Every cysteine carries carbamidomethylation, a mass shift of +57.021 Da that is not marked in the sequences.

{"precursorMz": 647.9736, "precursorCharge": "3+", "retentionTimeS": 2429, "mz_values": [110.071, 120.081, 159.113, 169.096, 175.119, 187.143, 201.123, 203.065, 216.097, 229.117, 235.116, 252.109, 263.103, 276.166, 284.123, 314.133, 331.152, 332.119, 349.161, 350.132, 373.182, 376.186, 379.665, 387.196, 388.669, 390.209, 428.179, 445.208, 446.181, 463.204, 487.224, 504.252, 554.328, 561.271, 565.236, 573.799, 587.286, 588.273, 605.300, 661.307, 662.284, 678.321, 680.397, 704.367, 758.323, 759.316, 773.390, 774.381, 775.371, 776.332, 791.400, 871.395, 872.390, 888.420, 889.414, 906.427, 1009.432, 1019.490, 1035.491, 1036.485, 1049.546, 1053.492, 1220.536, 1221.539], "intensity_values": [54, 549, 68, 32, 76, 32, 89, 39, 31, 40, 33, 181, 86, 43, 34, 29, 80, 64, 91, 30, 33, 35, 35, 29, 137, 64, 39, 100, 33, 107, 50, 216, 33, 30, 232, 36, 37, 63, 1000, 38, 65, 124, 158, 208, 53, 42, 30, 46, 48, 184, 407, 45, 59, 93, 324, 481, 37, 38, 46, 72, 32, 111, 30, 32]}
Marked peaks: y(5) at 605.300 | imm. F at 120.081 | y(8) at 906.427 | y(7) at 791.400 | b(8) at 889.414 | y(4) at 504.252 | y(6) at 704.367 | b(7) at 776.332 | int HN at 252.109 | b(7)^2 at 388.669 | y(9) at 1053.492 | b(4) at 463.204 | b(8)^2 at 445.208 | y(8)-H2O at 888.420 | b(3) at 349.161 | int VT at 201.123 | int FD at 263.103 | b(6)^2 at 331.152 | y(1) at 175.119 | b(9) at 1036.485 | int PHNPTD at 662.284 | y(3) at 390.209 | y(5)-NH3 at 588.273 | b(8)-NH3 at 872.390 | imm. H at 110.071 | b(7)-H2O at 758.323 | y(4)-NH3 at 487.224 | y(9)-H2O at 1035.491 | y(2) at 276.166 | int DL at 229.117 | int DS at 203.065 | int NPTD at 428.179 | b(6) at 661.307 | y(5)-H2O at 587.286 | int DLF at 376.186 | b(7)-H2O^2 at 379.665 | b(4)-NH3 at 446.181 | y(3)-NH3 at 373.182 | b(11)-H2O+i at 1221.539 | int TN at 216.097 | b(11)-H2O at 1220.536 | int FDS at 350.132 | y(7)-H2O at 773.390 | int PTD at 314.133 | y(7)-H2O^2 at 387.196
Assignment: NPHNPTDLFDSVTNNTR
Estimated confidence: very high
Competing matches: -
Formula: C81H124N26O30
Bonds covered: 13 of 16
Order taken from the database: N1-H3, P5-T6

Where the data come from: Sample details: run type: standard. How were the ions fragmented? By HCD. Sample: chemically synthesised peptides.